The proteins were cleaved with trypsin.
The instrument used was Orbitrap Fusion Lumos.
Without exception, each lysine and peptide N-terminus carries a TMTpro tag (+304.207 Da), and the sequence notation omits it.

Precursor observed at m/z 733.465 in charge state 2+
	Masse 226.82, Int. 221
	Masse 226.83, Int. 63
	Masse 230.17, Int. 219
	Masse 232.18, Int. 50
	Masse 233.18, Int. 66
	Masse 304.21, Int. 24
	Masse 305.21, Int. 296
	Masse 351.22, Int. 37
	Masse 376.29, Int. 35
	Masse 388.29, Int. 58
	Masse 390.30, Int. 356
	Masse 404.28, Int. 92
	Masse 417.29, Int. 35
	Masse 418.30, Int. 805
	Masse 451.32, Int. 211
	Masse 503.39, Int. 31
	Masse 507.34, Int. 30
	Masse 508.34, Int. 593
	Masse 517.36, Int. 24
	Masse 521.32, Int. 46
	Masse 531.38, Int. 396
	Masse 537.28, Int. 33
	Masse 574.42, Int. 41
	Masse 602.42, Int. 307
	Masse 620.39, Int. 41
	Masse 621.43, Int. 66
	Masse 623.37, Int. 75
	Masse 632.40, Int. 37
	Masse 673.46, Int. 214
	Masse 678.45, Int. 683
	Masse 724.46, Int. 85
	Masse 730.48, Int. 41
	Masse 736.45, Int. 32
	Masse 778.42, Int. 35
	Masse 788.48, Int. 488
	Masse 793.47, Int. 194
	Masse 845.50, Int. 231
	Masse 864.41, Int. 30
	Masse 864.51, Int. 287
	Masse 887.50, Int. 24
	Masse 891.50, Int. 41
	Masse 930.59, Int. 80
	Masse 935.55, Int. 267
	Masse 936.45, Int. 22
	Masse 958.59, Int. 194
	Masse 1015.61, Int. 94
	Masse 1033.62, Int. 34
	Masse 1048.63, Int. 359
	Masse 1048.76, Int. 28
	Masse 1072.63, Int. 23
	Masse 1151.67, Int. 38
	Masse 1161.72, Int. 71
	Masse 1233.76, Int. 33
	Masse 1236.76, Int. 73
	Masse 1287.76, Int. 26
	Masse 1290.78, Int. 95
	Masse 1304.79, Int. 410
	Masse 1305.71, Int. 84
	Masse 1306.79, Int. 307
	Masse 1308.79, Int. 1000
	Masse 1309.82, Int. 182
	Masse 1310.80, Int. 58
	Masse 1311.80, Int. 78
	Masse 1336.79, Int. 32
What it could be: {"ILAAN[Deamidated]GIGK": "secure"}
Molecular formula: C54[13C]14H118N12[15N]4O18
Theoretical neutral mass: 1464.9161 Da
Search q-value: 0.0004
Taxon: Bdellovibrio bacteriovorus
Precursor neutral mass: 1464.915 Da
Fragment matches:
b1: 418.30
y4: 678.45
y2: 508.34
b5: 788.48
b2: 531.38
y8: 1048.63
a1: 390.30
b3: 602.42
whole tag: 305.21
y6: 864.51
y7: 935.55
b6: 845.50
b4: 673.46
y1: 451.32
y5: 793.47
b7: 958.59
b8: 1015.61
precursor-H2O(2+): 724.46
a7: 930.59
y3: 621.43
a3: 574.42
a2: 503.39